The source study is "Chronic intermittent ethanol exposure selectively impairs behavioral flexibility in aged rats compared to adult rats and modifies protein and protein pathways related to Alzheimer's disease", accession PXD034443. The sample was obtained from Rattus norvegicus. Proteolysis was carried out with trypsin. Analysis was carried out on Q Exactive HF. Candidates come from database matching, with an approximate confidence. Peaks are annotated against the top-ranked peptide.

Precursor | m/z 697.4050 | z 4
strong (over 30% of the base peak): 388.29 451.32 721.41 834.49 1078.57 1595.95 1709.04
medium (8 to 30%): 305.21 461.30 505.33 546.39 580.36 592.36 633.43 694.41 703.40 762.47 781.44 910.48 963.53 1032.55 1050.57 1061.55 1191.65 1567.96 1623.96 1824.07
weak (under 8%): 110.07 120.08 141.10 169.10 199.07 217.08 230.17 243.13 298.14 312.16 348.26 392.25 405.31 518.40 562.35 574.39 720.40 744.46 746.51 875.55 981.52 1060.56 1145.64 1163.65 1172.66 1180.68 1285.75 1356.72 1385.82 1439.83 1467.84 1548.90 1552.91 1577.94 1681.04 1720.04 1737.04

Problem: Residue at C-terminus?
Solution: That is lysine (K).

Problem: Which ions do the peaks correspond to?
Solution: 451.32: y1 +K[+304.2071], 580.36: y2 +E, 694.41: y3 +N, 781.44: y4 +S, 910.48: y5 +E, 981.52: y6 +A, 1078.57: y7 +P, 1191.65: y8 +L, 1623.96: y9 +K[+304.2071], 1737.04: y10 +L, 1824.07: y11 +S, 392.25: b1 +[+304.2071]-S, 505.33: b2 +L, 592.36: b3 +S, 721.41: b4 +E, 834.49: b5 +L, 963.53: b6 +E, 1050.57: b7 +S, 1163.65: b8 +L, 1595.95: b9 +K[+304.2071], 1709.04: b10 +L, 562.35: y2-H2O, 1060.56: y7-H2O, 1061.55: y7-NH3, 703.40: b4-H2O, 1032.55: b7-H2O, 1145.64: b8-H2O, 1577.94: b9-H2O, 1567.96: a9, 1681.04: a10, 141.10: internal PA-CO, 169.10: internal PA, 199.07: internal SE-H2O, 217.08: internal SE, 243.13: internal EL, 298.14: internal PAE, 518.40: internal LK[+304.2071]-CO, 546.39: internal LK[+304.2071], 633.43: internal SLK[+304.2071], 746.51: internal SLK[+304.2071]L, 762.47: internal ESLK[+304.2071], 305.21: cleaved tag

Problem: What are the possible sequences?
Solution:
* [+304.2071]-SLSELESLK[+304.2071]LPAESNEK[+304.2071] - confident

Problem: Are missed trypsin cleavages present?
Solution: 1, on the C-terminal side of K9.

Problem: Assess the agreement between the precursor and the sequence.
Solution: theoretical_mz=697.4046; error=+0.5 ppm.